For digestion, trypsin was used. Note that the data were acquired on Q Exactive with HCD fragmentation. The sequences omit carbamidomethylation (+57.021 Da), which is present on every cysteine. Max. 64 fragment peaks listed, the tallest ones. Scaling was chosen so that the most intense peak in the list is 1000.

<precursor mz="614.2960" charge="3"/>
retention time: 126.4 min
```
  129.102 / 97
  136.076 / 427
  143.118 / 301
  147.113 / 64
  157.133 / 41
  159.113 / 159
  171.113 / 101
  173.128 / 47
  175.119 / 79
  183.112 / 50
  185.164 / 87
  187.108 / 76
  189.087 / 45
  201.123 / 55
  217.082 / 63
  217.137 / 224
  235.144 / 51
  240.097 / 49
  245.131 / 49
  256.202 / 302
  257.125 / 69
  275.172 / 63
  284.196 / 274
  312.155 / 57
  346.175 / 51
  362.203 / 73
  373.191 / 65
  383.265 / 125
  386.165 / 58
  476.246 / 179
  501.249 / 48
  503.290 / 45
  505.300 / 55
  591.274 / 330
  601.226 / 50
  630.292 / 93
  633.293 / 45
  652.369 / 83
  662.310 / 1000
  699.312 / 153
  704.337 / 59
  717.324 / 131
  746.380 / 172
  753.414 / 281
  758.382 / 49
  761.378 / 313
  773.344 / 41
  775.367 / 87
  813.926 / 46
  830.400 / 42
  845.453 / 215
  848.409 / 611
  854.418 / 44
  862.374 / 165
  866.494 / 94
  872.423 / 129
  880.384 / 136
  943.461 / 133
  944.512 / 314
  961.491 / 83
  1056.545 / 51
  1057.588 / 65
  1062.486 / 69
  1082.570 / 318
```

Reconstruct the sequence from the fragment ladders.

The precursor m/z of 614.2960 at charge 3+ translates to a neutral mass of 1839.866 Da.

y ladder (C-terminus first), start = water + proton (19.018):
y1 147.113: +128.095 = K
y? 275.172: +128.059 = a gap consistent with Q, or A + G
y? 362.203: +87.031 = S
y? 476.246: +114.043 = N
y? 591.274: +115.028 = D
y? 662.310: +71.036 = A
y? 761.378: +99.068 = V
y? 848.409: +87.031 = S
y? 961.491: +113.082 = L/I
Beyond the last y ion, up to the whole peptide (MH+): 879.38 = a gap that this step does not resolve

The b series goes from the N-terminus, and its starting value is a proton (1.007):
b2 245.131: +244.124 = a gap consistent with F + P, or L/I + M
b3 373.191: +128.060 = Q
b4 501.249: +128.058 = Q
b5 630.292: +129.043 = E
b6 717.324: +87.032 = S
b7 880.384: +163.060 = Y

Sequence with mass gaps: <gap 244.124>QQESYLSVADNS<gap 128.059>K. Any L could be I.

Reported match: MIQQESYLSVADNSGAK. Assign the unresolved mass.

- MI: calculated 244.125, observed 244.124
- GA: calculated 128.059, observed 128.059
The whole peptide comes to 1839.867 Da, against 1839.866 measured.

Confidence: 0.99
Peak identities: 129.10 -> y1-18; 136.08 -> Y immonium; 143.12 -> int VA-28; 147.11 -> y1; 159.11 -> int SV-28; 171.11 -> int VA; 187.11 -> int SV; 189.09 -> int ES-28; 201.12 -> y2-17; 217.08 -> int ES; 217.14 -> a2; 245.13 -> b2; 257.13 -> int QQ; 275.17 -> y3; 362.20 -> y4; 373.19 -> b3; 386.17 -> int QQE; 476.25 -> y5; 501.25 -> b4; 591.27 -> y6; 630.29 -> b5; 662.31 -> y7; 699.31 -> b6-18; 717.32 -> b6; 761.38 -> y8; 830.40 -> y9-18; 848.41 -> y9; 862.37 -> b7-18; 880.38 -> b7; 961.49 -> y10; 1062.49 -> b9-18